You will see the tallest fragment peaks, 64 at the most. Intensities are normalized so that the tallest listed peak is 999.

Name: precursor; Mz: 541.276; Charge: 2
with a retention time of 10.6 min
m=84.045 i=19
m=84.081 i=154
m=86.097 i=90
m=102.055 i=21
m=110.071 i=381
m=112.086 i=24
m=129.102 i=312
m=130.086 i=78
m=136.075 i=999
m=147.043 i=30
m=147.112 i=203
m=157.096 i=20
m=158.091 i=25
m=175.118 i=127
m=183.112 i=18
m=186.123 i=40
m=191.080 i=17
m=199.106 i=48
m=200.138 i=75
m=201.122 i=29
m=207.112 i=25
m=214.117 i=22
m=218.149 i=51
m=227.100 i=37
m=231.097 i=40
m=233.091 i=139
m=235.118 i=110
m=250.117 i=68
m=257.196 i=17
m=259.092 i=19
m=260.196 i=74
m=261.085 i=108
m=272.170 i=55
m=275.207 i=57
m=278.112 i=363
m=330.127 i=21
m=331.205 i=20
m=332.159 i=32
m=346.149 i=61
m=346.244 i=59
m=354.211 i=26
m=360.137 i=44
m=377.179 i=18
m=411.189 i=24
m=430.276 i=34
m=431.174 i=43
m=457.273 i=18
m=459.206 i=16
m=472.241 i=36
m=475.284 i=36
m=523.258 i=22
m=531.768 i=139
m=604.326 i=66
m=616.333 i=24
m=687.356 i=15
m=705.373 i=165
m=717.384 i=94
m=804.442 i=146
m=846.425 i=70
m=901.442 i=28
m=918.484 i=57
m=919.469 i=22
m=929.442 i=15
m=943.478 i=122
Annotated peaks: 147.112 -> y1 +K, 275.207 -> y2 +K, 346.244 -> y3 +A, 475.284 -> y4 +E, 604.326 -> y5 +E, 705.373 -> y6 +T, 804.442 -> y7 +V, 918.484 -> y8 +N, 278.112 -> b2 +YN, 377.179 -> b3 +V, 129.102 -> y1-H2O, 130.086 -> y1-NH3, 257.196 -> y2-H2O, 457.273 -> y4-H2O, 261.085 -> b2-NH3, 250.117 -> a2, 183.112 -> VT-H2O internal, 186.123 -> NV-CO internal, 200.138 -> AK internal, 201.122 -> VT internal, 214.117 -> NV internal, 231.097 -> TE internal, 259.092 -> EE internal, 330.127 -> EEA internal, 360.137 -> TEE internal, 431.174 -> TEEA internal, 459.206 -> VTEE internal, 84.045 -> immonium E-H2O, 84.081 -> immonium K-NH3, 102.055 -> immonium E, 136.075 -> immonium Y
Potential peptides:
1. YNVTEEAKK [confident]
Modified residues: none; Formula: C47H76N12O17; Calculated monoisotopic mass: 1080.5451 Da

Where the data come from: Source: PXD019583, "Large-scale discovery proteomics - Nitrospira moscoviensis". Sample source (organism): Nitrospira moscoviensis. Sample details: run type: fraction series; strain: M-1; genome: NZ_CP011801.1; material: cells; medium: NOB mineral salts medium with nitrite; setting: membrane bioreactor, steady state; extract: soluble protein fraction, high pH reversed-phase fractionated; fraction: high pH fraction 1. Proteolysis: trypsin. MS/MS acquired on Q Exactive.